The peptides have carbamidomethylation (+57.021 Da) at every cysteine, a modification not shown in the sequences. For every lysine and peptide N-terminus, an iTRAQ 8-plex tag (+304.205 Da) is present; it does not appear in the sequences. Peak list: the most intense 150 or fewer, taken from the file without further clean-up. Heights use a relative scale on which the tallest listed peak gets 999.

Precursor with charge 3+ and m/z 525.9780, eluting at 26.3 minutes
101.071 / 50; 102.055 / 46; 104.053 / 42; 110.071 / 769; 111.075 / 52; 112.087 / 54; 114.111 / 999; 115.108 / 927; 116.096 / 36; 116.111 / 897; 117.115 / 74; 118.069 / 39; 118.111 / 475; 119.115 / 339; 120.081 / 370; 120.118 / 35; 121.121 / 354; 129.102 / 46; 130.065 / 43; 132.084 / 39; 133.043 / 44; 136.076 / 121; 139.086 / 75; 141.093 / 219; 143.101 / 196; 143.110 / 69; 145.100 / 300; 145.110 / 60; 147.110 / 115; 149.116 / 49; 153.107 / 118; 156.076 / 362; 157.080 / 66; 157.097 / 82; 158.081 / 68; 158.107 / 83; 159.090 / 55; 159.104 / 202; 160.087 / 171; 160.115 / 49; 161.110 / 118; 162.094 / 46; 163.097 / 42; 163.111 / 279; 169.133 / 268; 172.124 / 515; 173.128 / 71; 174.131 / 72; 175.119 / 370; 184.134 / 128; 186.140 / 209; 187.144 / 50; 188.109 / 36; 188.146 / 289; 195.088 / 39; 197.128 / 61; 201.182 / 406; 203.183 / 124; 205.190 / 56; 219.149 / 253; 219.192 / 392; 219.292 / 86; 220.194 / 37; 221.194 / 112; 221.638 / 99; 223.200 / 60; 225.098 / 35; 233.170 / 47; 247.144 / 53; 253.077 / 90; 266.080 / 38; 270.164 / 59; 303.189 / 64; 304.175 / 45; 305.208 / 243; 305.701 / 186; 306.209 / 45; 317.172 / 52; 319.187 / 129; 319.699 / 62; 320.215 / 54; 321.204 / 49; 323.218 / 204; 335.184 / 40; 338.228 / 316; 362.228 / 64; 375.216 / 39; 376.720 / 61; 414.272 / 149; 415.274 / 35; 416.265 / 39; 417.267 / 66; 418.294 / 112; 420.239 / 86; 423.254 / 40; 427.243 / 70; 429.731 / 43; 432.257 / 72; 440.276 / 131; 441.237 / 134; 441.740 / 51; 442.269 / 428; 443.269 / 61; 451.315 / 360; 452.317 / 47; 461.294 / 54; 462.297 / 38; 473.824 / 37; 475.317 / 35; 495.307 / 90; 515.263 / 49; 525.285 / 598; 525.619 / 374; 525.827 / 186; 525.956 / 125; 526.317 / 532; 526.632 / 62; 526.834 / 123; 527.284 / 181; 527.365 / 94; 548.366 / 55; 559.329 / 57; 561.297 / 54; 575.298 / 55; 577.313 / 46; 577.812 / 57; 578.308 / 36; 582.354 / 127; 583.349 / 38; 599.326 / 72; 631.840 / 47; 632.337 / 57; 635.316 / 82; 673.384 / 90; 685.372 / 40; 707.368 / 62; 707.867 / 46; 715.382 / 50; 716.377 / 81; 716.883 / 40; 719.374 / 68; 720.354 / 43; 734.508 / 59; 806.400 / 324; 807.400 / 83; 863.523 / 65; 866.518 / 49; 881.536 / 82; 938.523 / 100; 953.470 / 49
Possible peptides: {"HPVGGELMK": 0.99}
Theoretical neutral mass: 1574.9064 Da; Bonds covered: 7 of 8; Organism: Penaeus vannamei; Precursor neutral mass: 1574.912 Da; Order not shown by the fragments: none
Ions assigned: imm. E at 102.055 | imm. M at 104.053 | imm. H at 110.071 | imm. H 13C at 111.075 | reporter ion at 114.111 | reporter ion at 115.108 | reporter ion at 116.111 | reporter ion at 117.115 | reporter ion at 118.111 | reporter ion at 119.115 | reporter ion at 120.118 | reporter ion at 121.121 | b1++ at 221.638 | b2++ at 270.164 | tag ion at 305.208 | tag ion 13C at 306.209 | b3++ at 319.699 | b5++ at 376.720 | a1+ at 414.272 | a1+ 13C at 415.274 | b6++ at 441.237 | b6++ 13C at 441.740 | b1+ at 442.269 | b1+ 13C at 443.269 | y1+ at 451.315 | y1+ 13C at 452.317 | y2+ at 582.354 | y6+ at 938.523

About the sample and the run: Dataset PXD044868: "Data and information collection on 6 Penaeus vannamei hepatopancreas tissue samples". In terms of species, the sample is from Penaeus vannamei. Recorded for this sample: material: hepatopancreas; treatment: white spot syndrome virus infection; time: 12 h post infection. The digest was prepared with trypsin. The measurements were made on Q Exactive HF.